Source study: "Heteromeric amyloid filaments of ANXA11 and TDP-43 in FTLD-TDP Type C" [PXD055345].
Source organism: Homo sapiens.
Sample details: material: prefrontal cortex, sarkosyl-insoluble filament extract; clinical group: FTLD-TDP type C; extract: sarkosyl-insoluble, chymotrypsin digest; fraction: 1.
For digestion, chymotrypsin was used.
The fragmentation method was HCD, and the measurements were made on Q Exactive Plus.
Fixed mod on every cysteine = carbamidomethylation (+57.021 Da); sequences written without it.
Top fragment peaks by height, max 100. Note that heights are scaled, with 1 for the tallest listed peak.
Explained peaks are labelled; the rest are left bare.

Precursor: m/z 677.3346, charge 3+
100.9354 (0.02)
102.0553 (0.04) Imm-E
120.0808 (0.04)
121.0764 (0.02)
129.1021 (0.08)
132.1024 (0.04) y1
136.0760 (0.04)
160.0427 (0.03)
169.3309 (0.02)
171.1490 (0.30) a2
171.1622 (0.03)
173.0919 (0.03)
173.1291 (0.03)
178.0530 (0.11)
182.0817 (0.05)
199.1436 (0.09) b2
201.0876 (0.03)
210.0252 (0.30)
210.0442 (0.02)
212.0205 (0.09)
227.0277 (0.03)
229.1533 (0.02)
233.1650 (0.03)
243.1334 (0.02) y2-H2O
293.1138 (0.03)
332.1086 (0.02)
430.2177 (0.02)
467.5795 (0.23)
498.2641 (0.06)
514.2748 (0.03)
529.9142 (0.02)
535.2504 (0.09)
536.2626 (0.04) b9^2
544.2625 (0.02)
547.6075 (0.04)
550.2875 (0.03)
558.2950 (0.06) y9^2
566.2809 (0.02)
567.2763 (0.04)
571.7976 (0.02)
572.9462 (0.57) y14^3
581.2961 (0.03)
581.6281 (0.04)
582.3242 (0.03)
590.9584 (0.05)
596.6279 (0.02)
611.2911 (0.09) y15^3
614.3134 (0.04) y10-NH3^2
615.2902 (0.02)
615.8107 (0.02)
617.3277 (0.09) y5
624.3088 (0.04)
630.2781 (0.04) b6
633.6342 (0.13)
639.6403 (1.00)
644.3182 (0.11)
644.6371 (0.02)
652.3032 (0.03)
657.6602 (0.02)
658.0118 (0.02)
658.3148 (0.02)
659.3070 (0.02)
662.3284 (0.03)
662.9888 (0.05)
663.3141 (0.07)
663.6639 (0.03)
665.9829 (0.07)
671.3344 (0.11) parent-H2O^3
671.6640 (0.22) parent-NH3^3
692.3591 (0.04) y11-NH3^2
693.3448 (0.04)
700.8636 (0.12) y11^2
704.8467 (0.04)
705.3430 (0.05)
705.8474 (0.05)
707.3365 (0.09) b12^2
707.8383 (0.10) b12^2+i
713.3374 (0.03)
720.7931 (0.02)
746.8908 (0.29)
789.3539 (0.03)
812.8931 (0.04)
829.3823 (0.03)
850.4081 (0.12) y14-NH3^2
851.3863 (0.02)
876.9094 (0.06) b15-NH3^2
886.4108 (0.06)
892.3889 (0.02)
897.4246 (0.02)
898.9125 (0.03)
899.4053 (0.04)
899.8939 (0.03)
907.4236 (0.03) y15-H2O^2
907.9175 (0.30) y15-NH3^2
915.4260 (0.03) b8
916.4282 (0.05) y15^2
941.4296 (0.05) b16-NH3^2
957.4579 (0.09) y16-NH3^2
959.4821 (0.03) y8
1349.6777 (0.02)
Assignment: VVDSNDRERVNEAREEL
How sure: 90%
Modifications: none; Elemental formula: C81H136N28O33; Monoisotopic mass: 2028.9825 Da; Precursor error: -0.2 ppm; Explained intensity: 39%; Measured neutral mass: 2028.982 Da